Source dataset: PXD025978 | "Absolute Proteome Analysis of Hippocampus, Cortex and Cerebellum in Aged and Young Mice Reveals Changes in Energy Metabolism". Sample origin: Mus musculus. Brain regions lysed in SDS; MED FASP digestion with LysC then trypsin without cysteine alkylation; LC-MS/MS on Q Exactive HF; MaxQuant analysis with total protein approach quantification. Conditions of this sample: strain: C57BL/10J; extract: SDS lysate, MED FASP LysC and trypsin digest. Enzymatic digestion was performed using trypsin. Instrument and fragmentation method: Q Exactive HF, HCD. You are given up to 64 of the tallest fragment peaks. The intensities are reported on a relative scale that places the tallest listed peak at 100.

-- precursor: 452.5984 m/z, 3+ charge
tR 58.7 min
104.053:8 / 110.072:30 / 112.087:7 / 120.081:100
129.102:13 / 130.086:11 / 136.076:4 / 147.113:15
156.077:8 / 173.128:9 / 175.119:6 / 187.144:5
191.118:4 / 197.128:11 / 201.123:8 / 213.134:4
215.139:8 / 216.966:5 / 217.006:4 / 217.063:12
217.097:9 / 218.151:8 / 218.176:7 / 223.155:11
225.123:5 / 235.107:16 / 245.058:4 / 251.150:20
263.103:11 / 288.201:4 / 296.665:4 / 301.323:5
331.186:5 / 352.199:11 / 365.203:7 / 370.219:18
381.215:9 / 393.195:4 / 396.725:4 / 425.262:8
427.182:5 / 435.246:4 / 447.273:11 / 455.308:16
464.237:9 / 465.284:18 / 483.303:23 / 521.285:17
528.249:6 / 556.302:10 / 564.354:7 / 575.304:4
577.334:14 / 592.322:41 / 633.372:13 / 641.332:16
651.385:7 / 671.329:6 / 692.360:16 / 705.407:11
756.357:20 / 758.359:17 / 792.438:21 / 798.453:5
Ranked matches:
#1 HLTIVSLASRMK, 0.99
Modifications: none
Calculated monoisotopic mass: 1354.7755 Da
Cleavages seen: 8 of 11
Protein match: COP9 signalosome complex subunit 7b (Cops7b, Q8BV13)
Protein's organism: Mus musculus
Fragment matches: 147.113 = y1 | 521.285 = y4 | 592.322 = y5 | 296.665 = y5++ | 705.407 = y6 | 792.438 = y7 | 396.725 = y7++ | 251.150 = b2 | 352.199 = b3 | 465.284 = b4 | 564.354 = b5 | 651.385 = b6 | 129.102 = y1-H2O | 130.086 = y1-NH3 | 575.304 = y5-NH3 | 447.273 = b4-H2O | 633.372 = b6-H2O | 223.155 = a2 | 104.053 = Imm-M | 110.072 = Imm-H | 112.087 = Imm-R-NH3
Probable co-eluting peptide: RVNILSDMHLR (3+, m/z 451.92): 175.119 = y1 | 288.201 = y2 | 370.219 = b3 | 425.262 = y3 | 483.303 = b4 | 556.302 = y4 | 671.329 = y5 | 758.359 = y6